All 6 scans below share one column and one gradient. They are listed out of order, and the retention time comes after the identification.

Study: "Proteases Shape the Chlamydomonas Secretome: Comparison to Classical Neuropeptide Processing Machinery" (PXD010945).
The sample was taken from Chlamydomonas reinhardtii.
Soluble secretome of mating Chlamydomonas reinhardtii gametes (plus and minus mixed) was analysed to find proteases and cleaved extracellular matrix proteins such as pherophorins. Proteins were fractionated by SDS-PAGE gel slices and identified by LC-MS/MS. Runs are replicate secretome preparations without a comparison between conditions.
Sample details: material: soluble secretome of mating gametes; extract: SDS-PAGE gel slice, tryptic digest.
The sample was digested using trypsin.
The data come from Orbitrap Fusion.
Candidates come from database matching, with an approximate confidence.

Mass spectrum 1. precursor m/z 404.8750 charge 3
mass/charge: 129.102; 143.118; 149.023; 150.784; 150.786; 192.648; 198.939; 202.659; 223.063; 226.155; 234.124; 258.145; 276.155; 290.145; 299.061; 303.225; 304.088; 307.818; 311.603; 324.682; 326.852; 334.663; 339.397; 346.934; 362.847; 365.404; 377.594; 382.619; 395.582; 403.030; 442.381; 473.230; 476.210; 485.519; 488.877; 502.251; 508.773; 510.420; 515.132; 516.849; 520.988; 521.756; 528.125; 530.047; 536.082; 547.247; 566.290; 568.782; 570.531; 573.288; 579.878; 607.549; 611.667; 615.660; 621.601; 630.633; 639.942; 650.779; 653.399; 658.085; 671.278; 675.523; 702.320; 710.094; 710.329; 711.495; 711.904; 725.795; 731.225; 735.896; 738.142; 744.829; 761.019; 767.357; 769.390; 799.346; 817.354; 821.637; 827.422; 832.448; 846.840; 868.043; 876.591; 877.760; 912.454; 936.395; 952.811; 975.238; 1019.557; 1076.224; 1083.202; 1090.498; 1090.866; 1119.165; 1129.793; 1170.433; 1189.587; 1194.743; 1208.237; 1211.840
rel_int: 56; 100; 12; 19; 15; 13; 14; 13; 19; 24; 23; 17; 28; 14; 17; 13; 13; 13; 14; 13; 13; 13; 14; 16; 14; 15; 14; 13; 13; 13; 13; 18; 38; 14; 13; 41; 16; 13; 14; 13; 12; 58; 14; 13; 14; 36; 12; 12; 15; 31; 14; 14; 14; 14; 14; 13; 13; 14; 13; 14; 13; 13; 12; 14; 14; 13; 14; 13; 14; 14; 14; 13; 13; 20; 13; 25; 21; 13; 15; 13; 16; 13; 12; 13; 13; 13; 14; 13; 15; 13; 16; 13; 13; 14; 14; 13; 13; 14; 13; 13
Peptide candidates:
1. AVPKEDAPEEK | 0.99
Fragment annotation:
y1-H2O: 129.102
a2: 143.118
y2-H2O: 258.145
y2: 276.155
y8^2: 473.230
y4: 502.251
y9^2: 521.756
y5: 573.288
y7-H2O: 799.346
y7: 817.354
RT: 19.0 min

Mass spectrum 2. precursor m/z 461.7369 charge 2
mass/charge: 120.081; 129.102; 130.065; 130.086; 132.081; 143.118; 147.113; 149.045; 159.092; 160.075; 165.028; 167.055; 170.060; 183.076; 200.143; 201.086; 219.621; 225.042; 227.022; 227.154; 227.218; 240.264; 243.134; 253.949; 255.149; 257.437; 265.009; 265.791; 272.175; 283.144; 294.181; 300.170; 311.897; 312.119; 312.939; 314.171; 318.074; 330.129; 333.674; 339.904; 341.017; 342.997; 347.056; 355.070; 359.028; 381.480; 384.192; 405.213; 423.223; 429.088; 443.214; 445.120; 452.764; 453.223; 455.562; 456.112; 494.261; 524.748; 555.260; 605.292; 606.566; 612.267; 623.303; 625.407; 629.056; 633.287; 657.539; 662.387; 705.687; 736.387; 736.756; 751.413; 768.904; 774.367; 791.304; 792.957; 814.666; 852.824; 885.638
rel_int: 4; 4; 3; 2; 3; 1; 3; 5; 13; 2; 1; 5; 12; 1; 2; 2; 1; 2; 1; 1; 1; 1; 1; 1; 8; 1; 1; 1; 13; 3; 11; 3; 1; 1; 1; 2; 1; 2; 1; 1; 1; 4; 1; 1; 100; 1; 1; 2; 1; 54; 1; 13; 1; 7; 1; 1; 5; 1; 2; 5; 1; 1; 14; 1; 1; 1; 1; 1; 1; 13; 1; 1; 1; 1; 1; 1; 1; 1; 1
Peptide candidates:
1. WLEAEFK | 0.99
Fragment annotation:
immonium F: 120.081
y1-H2O: 129.102
y1-NH3: 130.086
y1: 147.113
immonium W: 159.092
a2: 272.175
y2: 294.181
b2: 300.170
int. EAE-H2O: 312.119
int. LEA: 314.171
int. EAE: 330.129
y3-H2O: 405.213
y3: 423.223
int. LEAE: 443.214
precursor-NH3^2: 453.223
y4: 494.261
y5-H2O: 605.292
y5: 623.303
y6: 736.387
RT: 75.8 min

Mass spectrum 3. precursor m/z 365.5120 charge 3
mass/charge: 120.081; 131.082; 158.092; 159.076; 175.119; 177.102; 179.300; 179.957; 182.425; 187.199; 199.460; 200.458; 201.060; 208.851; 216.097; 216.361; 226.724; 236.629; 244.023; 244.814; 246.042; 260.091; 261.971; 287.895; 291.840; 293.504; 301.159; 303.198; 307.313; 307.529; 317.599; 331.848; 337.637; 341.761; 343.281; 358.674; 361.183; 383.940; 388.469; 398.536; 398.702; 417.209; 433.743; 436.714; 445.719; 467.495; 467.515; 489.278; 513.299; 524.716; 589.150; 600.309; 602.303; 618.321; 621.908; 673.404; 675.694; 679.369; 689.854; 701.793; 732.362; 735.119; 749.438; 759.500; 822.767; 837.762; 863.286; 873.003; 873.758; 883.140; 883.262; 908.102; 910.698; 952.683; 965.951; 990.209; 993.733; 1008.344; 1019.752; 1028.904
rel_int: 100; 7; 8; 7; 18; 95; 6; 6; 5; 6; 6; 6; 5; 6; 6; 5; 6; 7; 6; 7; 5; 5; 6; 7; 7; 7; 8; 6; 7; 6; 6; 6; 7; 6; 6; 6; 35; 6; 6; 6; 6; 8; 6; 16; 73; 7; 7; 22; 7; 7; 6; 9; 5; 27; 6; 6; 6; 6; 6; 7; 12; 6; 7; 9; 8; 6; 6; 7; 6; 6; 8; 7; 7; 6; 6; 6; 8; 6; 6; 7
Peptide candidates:
1. GFGTNEKGER | 0.99
Fragment annotation:
immonium F: 120.081
int. GT-CO: 131.082
y1-NH3: 158.092
int. GT: 159.076
y1: 175.119
a2: 177.102
int. TN: 216.097
y4-NH3^2: 236.629
b7-H2O^2: 358.674
y3: 361.183
y7^2: 417.209
y8-H2O^2: 436.714
y8^2: 445.719
y4: 489.278
y5-H2O: 600.309
y5: 618.321
y6: 732.362
RT: 16.0 min

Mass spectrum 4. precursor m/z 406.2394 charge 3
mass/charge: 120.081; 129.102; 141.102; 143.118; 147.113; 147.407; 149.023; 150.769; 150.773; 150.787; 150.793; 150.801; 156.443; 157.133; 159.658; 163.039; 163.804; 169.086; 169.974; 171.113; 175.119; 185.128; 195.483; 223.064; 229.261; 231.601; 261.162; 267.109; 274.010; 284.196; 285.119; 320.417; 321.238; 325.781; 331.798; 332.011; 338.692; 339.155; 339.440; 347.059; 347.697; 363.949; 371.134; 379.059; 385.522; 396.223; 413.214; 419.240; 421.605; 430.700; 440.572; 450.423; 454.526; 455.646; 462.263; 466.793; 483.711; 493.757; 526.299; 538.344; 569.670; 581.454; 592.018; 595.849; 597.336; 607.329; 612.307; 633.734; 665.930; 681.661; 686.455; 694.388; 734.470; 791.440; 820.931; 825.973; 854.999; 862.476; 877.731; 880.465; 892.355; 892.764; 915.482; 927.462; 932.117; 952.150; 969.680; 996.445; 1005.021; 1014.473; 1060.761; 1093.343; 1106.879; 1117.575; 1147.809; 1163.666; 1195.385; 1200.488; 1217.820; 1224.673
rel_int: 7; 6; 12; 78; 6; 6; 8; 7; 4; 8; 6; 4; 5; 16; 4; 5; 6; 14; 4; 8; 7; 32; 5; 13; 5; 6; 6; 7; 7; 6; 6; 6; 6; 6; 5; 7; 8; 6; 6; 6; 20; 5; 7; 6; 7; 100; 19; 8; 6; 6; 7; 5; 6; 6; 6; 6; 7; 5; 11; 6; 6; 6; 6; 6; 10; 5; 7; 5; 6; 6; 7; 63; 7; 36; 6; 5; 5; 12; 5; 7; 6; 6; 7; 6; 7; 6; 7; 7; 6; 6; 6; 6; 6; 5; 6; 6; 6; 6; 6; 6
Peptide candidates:
1. GIIAAPPALHEK | 0.99
Fragment annotation:
y1-H2O: 129.102
a2: 143.118
y1: 147.113
b2: 171.113
b3: 284.196
y6-H2O^2: 338.692
y6^2: 347.697
y7^2: 396.223
y3: 413.214
int. PALH: 419.240
y4: 526.299
y5: 597.336
y6: 694.388
y7: 791.440
y8: 862.476
RT: 62.1 min

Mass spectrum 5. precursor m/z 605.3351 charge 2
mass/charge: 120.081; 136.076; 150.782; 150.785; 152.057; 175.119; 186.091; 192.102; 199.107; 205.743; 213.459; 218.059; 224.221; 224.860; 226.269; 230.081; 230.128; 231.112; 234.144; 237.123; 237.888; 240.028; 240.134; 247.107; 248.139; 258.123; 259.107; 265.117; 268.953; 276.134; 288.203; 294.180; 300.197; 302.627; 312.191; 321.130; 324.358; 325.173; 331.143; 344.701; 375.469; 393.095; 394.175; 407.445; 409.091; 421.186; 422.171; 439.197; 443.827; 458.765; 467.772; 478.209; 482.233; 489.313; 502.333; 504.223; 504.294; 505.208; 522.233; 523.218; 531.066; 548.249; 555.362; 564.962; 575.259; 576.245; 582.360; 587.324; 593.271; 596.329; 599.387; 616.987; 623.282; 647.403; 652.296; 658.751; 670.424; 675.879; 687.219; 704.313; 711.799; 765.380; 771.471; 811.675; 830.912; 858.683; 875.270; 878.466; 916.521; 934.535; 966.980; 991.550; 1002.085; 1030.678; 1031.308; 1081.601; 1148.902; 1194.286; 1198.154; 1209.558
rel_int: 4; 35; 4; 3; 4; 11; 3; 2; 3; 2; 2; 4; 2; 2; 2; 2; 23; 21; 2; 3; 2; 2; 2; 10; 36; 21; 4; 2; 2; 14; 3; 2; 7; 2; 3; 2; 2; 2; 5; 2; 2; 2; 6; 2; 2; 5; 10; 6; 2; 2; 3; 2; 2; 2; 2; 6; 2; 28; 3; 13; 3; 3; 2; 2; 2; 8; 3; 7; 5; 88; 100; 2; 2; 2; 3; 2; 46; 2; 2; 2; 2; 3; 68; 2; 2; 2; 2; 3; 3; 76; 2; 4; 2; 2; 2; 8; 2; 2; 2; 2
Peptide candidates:
1. QFYTAPTLLR | 0.99
Fragment annotation:
immonium F: 120.081
immonium Y: 136.076
y1: 175.119
int. PT: 199.107
int. YT-CO: 237.123
int. YT-H2O: 247.107
a2: 248.139
b2-H2O: 258.123
b2-NH3: 259.107
int. YT: 265.117
b2: 276.134
y2: 288.203
int. PTL-H2O: 294.180
y5^2: 300.197
int. PTL: 312.191
b3-H2O: 421.186
b3-NH3: 422.171
b3: 439.197
y8-H2O^2: 458.765
y8^2: 467.772
y4: 502.333
b4-H2O: 522.233
b4-NH3: 523.218
y5-NH3: 582.360
b5-H2O: 593.271
precursor-H2O^2: 596.329
y5: 599.387
y6: 670.424
y7: 771.471
y8-H2O: 916.521
y8: 934.535
y9: 1081.601
RT: 85.3 min

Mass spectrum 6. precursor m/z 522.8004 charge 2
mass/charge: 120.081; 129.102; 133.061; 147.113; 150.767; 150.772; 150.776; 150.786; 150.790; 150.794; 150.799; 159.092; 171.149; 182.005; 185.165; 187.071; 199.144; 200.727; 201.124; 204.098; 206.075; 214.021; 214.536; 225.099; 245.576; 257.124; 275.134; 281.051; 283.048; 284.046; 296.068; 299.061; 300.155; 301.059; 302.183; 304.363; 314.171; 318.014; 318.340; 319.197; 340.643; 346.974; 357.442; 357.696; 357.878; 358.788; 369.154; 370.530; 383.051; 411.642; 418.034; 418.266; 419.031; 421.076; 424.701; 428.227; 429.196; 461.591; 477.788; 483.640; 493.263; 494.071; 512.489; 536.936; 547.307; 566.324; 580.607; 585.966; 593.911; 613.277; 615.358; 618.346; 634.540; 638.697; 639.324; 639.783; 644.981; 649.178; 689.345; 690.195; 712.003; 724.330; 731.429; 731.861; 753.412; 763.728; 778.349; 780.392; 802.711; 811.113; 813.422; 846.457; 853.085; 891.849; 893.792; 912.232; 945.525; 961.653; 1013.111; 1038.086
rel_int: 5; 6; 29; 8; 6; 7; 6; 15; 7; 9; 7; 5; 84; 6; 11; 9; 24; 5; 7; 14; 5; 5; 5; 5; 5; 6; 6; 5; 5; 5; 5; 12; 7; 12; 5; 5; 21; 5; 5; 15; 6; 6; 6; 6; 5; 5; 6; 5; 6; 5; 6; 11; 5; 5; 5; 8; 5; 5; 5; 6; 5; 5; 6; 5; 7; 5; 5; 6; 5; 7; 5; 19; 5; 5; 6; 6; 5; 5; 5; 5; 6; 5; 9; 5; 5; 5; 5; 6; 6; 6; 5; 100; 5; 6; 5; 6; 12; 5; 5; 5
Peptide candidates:
1. VVDLAEVTAK | 0.99
Fragment annotation:
y1-H2O: 129.102
y1: 147.113
a2: 171.149
b2: 199.144
y2-NH3: 201.124
int. DLA: 300.155
b3: 314.171
y3: 319.197
y4: 418.266
int. DLAE: 429.196
y5: 547.307
y6: 618.346
y7: 731.429
y8: 846.457
y9: 945.525
RT: 65.0 min